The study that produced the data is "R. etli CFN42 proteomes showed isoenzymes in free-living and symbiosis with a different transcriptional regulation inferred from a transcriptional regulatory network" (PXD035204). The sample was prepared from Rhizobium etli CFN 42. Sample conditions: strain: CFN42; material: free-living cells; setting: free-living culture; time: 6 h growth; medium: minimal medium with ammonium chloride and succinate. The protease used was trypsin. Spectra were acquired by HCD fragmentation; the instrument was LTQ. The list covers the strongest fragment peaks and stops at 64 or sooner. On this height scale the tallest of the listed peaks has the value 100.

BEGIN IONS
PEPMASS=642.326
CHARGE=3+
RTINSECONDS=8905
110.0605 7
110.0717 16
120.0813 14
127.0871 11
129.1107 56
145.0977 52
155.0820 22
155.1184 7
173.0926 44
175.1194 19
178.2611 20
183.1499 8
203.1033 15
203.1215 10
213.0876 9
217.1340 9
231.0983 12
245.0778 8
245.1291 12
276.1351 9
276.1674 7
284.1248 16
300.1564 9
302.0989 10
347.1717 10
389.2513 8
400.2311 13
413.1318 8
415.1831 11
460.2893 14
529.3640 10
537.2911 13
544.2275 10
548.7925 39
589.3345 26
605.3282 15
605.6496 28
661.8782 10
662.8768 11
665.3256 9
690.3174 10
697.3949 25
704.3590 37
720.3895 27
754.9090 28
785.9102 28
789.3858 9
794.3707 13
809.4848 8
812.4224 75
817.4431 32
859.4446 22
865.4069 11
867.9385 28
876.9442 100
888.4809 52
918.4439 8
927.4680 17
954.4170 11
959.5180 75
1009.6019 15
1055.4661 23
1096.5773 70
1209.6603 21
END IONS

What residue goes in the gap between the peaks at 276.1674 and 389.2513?
Delta = 113.0839; match: leucine or isoleucine (L/I) (residue mass 113.0841).

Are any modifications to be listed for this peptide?
No reportable modification.

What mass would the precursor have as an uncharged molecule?
Multiplying (m/z − 1.00728) by 3 gives a neutral mass of 1923.956 Da.

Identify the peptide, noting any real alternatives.
ATEDDALLHAAIDEAITR
Est. probability: 99%

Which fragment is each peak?
175.1194: y1+; 276.1674: y2+; 389.2513: y3+; 460.2893: y4+; 589.3345: y5+; 704.3590: y6+; 817.4431: y7+; 888.4809: y8+; 959.5180: y9+; 1096.5773: y10+; 548.7925: y10++; 1209.6603: y11+; 605.3282: y11++; 661.8782: y12++; 697.3949: y13++; 754.9090: y14++; 812.4224: y15++; 876.9442: y16++; 927.4680: y17++; 173.0926: b2+; 867.9385: y16-H2O++; 155.0820: b2-H2O+; 284.1248: b3-H2O+; 145.0977: a2+; 203.1033: int(TE-CO); 213.0876: int(TE-H2O); 231.0983: int(TE); 245.0778: int(ED); 300.1564: int(DAL); 302.0989: int(DDA); 415.1831: int(DDAL); 110.0717: imm H

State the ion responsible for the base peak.
m/z 876.9442: y16++, the last 16 residues (EDDALLHAAIDEAITR), charge 2+.

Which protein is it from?
GTP 3',8-cyclase (moaA, Q2K7L4), residues 304 to 321.

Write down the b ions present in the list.
b2.

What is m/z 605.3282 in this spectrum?
The ion y11++ accounts for m/z 605.3282: the last 11 residues (LHAAIDEAITR), charge 2+.